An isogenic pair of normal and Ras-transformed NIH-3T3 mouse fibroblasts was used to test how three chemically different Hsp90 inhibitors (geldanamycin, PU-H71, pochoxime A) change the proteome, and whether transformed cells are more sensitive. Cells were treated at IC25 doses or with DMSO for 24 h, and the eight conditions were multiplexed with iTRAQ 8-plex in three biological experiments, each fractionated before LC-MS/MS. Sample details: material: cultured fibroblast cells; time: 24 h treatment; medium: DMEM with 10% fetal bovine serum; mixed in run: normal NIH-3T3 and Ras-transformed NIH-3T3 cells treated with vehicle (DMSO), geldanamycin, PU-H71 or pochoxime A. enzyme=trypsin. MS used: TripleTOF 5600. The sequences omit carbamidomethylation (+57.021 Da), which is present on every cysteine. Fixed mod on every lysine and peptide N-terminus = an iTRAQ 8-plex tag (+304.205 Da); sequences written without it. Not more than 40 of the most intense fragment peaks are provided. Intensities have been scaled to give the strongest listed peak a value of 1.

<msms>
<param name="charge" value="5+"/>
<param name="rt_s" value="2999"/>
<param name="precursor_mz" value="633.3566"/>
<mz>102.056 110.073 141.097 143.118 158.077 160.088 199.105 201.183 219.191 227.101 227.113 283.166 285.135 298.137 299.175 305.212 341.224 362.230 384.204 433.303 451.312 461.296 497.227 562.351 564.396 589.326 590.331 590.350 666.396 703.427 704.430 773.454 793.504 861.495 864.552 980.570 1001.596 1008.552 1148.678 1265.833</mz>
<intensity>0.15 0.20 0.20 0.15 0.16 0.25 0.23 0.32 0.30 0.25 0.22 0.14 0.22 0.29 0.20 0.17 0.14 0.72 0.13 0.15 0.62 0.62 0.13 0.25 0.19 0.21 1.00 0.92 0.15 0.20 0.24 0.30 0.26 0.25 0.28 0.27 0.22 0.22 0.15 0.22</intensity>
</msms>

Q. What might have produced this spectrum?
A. GVEITGFPEAQALGLQVFHAGTALK
Conf.: secure

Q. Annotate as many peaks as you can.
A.
102.056 → E immonium
110.073 → H immonium
199.105 → int. PE-CO
227.101 → int. PE
285.135 → int. FH
298.137 → int. PEA
305.212 → intact tag
362.230 → b1
384.204 → int. VFH
433.303 → a2
451.312 → y1
461.296 → b2
562.351 → a3
564.396 → y2
590.350 → b3
703.427 → b4
773.454 → y12^2
793.504 → y5
861.495 → b6
864.552 → y6
980.570 → a7
1001.596 → y7
1008.552 → b7
1148.678 → y8

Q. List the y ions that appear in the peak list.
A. y1, y2, y5, y6, y7, y8 and y12.

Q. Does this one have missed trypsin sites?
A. Missed sites: 0.

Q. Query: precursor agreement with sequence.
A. By calculation the m/z is 633.3612, which means an error of -7.3 ppm.

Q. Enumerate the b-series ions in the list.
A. b1, b2, b3, b4, b6 and b7.